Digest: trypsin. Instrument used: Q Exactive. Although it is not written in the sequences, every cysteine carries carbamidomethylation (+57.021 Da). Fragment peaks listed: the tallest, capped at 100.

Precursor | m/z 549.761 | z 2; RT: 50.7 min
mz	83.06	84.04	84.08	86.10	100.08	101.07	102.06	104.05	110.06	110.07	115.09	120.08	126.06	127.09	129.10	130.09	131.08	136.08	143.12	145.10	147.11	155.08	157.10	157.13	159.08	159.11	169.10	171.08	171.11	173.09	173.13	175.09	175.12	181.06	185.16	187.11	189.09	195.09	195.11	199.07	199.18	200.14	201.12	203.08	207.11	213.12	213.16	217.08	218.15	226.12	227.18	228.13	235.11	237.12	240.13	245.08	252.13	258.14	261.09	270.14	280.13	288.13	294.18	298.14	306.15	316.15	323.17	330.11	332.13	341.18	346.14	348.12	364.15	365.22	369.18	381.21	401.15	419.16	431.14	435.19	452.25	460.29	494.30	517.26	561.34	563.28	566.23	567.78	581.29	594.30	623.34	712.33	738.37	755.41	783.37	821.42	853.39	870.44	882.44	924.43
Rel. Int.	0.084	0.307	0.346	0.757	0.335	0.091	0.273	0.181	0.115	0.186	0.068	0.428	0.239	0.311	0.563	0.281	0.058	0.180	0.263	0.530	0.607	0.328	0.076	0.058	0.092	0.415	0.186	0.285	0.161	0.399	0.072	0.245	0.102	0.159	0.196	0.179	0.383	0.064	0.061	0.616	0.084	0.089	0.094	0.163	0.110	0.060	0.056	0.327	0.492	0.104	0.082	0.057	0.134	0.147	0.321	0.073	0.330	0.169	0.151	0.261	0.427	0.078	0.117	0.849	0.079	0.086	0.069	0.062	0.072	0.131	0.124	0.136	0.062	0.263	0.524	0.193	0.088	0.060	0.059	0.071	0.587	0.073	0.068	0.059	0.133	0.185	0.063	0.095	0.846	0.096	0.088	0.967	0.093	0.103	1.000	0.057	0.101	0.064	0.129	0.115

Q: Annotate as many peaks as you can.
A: [(147.11, "y1 +K"), (218.15, "y2 +A"), (365.22, "y3 +F"), (452.25, "y4 +S"), (581.29, "y5 +E"), (712.33, "y6 +M"), (783.37, "y7 +A"), (882.44, "y8 +V"), (217.08, "b2 +ES"), (316.15, "b3 +V"), (129.10, "y1-H2O"), (130.09, "y1-NH3"), (200.14, "y2-H2O"), (201.12, "y2-NH3"), (563.28, "y5-H2O"), (199.07, "b2-H2O"), (298.14, "b3-H2O"), (369.18, "b4-H2O"), (102.06, "a1"), (189.09, "a2"), (143.12, "internal VA-CO"), (159.11, "internal SV-CO"), (169.10, "internal SV-H2O"), (171.11, "internal VA"), (175.09, "internal AM-CO"), (187.11, "internal SV"), (203.08, "internal AM"), (207.11, "internal SF-CO"), (235.11, "internal SF"), (240.13, "internal SVA-H2O"), (258.14, "internal SVA"), (261.09, "internal ME"), (288.13, "internal SFA-H2O"), (306.15, "internal SFA"), (330.11, "internal MES-H2O"), (332.13, "internal AME"), (346.14, "internal ESF-H2O"), (348.12, "internal MES"), (364.15, "internal ESF"), (419.16, "internal AMES"), (435.19, "internal ESFA"), (84.04, "imm(E-H2O)"), (84.08, "imm(K-NH3)"), (104.05, "imm(M)"), (120.08, "imm(F)")]

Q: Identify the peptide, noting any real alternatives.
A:
#1 ESVAMESFAK, 0.99

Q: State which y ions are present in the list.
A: y1, y2, y3, y4, y5, y6, y7 and y8.

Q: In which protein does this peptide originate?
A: T-complex protein 1 subunit beta (cct2, A0A8C4HNT2), residues 433 to 442.

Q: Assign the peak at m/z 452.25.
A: The ion y4 accounts for m/z 452.25: the last 4 residues (SFAK), charge 1+.

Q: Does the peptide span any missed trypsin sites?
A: None present.